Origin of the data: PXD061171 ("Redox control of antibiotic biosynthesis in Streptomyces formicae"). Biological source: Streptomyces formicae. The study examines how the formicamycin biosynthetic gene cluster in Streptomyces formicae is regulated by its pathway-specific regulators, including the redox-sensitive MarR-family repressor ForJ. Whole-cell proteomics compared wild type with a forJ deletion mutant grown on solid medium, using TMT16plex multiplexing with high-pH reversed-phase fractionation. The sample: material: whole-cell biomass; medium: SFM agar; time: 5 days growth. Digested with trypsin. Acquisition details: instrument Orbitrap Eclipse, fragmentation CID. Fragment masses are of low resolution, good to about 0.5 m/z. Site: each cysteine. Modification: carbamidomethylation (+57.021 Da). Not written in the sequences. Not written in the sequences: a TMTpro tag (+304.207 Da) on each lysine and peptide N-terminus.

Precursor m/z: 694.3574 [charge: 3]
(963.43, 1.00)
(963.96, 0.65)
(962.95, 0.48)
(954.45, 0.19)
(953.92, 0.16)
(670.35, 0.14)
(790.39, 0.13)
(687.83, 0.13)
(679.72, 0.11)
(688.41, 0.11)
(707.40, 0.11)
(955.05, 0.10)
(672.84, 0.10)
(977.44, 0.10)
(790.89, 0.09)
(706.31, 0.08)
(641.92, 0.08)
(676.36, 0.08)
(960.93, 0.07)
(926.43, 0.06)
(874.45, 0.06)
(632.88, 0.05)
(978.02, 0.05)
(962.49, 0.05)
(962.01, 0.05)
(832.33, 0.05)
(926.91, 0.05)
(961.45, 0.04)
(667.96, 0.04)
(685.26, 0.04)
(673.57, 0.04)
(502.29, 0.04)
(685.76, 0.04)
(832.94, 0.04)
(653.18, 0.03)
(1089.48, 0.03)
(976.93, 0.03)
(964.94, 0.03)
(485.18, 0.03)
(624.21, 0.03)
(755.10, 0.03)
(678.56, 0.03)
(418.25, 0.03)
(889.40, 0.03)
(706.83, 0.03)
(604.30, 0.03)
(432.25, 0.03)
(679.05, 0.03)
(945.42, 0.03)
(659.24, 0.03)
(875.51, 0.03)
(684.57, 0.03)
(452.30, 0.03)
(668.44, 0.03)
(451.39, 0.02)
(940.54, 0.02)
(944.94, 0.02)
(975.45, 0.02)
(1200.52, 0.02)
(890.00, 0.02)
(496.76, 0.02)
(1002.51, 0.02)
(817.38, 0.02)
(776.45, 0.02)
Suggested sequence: LSSDRESQGFPAPTER
Posterior probability: 0.99
Modifications: only the fixed ones; Elemental formula: C82[13C]7H142N24[15N]2O31; Theoretical neutral mass: 2080.0510 Da; Bonds covered: 10 of 15; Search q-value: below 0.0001; From protein: Putative cytochrome P450 (KY5_6369c, A0A291QIN3); Location: 59-74; Protein's organism: Streptomyces formicae; Neutral mass: 2080.050 Da; Residues the ladder does not order: S2-D4, R5-E6, P13-E15
Peak annotations: {"y4": 502.29, "y6": 670.35, "y7": 817.38, "y8": 874.45, "y9": 1002.51, "y10": 1089.48, "y12(2+)": 687.83, "b1": 418.25, "b4": 707.40, "b8(2+)": 604.30, "b9(2+)": 632.88, "b10(2+)": 706.31, "b11(2+)": 755.10, "b12(2+)": 790.39, "b15(2+)": 954.45, "y8+i": 875.51}